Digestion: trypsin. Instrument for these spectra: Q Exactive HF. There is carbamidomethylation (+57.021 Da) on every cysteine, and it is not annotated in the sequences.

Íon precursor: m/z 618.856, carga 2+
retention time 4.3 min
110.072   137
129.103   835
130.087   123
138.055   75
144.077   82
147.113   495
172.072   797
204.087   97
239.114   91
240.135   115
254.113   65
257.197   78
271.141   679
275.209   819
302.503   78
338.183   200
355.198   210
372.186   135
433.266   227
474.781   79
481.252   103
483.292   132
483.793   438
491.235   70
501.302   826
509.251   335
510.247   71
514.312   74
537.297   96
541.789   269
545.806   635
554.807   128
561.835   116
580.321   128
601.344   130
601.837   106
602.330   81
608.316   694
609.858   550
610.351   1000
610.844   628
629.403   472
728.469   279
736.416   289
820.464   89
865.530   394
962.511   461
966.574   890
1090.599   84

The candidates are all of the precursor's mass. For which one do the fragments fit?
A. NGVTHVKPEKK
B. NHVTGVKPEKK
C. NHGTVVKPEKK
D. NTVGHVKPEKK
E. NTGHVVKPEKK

Result: A, NGVTHVKPEKK. Series b and y, matched ions: 19 for A, 12 for B, 12 for C, 15 for D and 12 for E.

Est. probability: 0.99
Annotated peaks: H immonium 110.072, y(1)-H2O 129.103, y(1)-NH3 130.087, a(2) 144.077, y(1) 147.113, b(2) 172.072, int. TH 239.114, b(3)-NH3 254.113, y(2)-H2O 257.197, b(3) 271.141, y(2) 275.209, int. VTH 338.183, int. KPE 355.198, b(4) 372.186, y(7)²⁺ 433.266, y(8)-H2O²⁺ 474.781, a(5) 481.252, y(4)-H2O 483.292, y(8)²⁺ 483.793, b(5)-H2O 491.235, y(4) 501.302, b(5) 509.251, b(10)-NH3²⁺ 537.297, b(10)²⁺ 545.806, y(10)²⁺ 561.835, a(6) 580.321, b(6) 608.316, p-H2O²⁺ 609.858, p-NH3²⁺ 610.351, y(5) 629.403, y(6) 728.469, b(7) 736.416, y(7) 865.530, b(9) 962.511, y(8) 966.574, b(10) 1090.599